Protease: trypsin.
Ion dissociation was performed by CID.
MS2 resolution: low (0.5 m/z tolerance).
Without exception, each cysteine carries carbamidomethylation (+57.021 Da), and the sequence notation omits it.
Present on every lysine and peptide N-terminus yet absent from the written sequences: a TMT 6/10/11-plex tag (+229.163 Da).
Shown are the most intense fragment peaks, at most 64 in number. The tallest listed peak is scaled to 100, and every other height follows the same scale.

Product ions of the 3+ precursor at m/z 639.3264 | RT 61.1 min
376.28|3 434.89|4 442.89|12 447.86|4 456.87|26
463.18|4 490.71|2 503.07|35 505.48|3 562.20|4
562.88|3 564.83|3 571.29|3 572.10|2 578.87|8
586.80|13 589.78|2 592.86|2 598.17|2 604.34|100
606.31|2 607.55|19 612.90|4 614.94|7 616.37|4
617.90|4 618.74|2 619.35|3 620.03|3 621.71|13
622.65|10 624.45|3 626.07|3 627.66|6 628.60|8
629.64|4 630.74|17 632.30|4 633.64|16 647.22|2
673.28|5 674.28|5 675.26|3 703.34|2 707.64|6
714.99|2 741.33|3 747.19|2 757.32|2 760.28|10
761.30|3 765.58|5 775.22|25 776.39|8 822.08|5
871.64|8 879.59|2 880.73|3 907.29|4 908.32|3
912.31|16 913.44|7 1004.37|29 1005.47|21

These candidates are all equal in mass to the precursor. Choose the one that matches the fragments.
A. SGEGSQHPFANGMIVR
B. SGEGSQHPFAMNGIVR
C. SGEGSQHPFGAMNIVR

Choice C, SGEGSQHPFGAMNIVR.

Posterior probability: 0.99
Fragment assignments: 632.30 = y5+ | 703.34 = y6+ | 760.28 = y7+ | 907.29 = y8+ | 1004.37 = y9+ | 571.29 = y10++ | 647.22 = b5+ | 775.22 = b6+ | 912.31 = b7+ | 456.87 = b7++ | 578.87 = b9++ | 607.55 = b10++ | 503.07 = b3+ or y9++ | 761.30 = y7+ 13C | 776.39 = b6+ 13C | 913.44 = b7+ 13C | 1005.47 = y9+ 13C